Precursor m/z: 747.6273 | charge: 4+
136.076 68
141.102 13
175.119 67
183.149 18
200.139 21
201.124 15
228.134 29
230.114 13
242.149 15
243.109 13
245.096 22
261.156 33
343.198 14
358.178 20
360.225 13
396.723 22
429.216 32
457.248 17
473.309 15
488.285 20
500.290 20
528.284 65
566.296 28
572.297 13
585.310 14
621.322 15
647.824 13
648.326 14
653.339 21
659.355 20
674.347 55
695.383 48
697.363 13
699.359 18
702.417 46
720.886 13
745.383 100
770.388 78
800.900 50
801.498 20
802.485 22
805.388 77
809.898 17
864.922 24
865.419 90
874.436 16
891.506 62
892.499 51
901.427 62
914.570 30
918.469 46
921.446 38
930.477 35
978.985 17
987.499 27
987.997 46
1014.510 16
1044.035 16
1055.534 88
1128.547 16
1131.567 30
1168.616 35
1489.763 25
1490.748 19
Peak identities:
175.119,y1
488.285,y4
674.347,y6
805.388,y7
918.469,y8
1055.534,y9
1168.616,y10
653.339,y11^2
1489.763,y13
745.383,y13^2
809.898,y14^2
930.477,y16^2
987.499,y17^2
1044.035,y18^2
429.216,b4
528.284,b5
585.310,b6
770.388,b8
901.427,b9
1014.510,b10
1128.547,b11
800.900,y14-18^2
864.922,y15-18^2
865.419,y15-17^2
978.985,y17-17^2
141.102,a2
500.290,a5
200.139,internal-LN-28
228.134,internal-LN
242.149,internal-LQ
243.109,internal-GGQ
245.096,internal-PM[+15.9949]
358.178,internal-PM[+15.9949]L
457.248,internal-PM[+15.9949]LV
572.297,internal-PSHLH
987.997,y17^2 13C
1490.748,y13 13C
Best candidate: APM[+15.9949]LVGGQMLNLQEPSHLHIMGEVVDR, 95%
Mass error: -0.9 ppm; From protein: Galactofuranosyltransferase GlfT2 (glfT2, O53585); Measured neutral mass: 2986.480 Da
Likely also present: RPLVNDPVYGSQLVTQLVNK (3+), giving y2 261.156, y3 360.225, y4 473.309, b6 695.383, y6 702.417, b8 891.506, y8 914.570

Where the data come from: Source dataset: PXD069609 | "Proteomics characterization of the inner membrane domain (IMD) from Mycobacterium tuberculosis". Derived from Mycobacterium tuberculosis TBR27. Recorded for this sample: material: inner membrane domain fraction; medium: Middlebrook 7H9 with OADC. The proteins were cleaved with trypsin. Acquired on Q Exactive.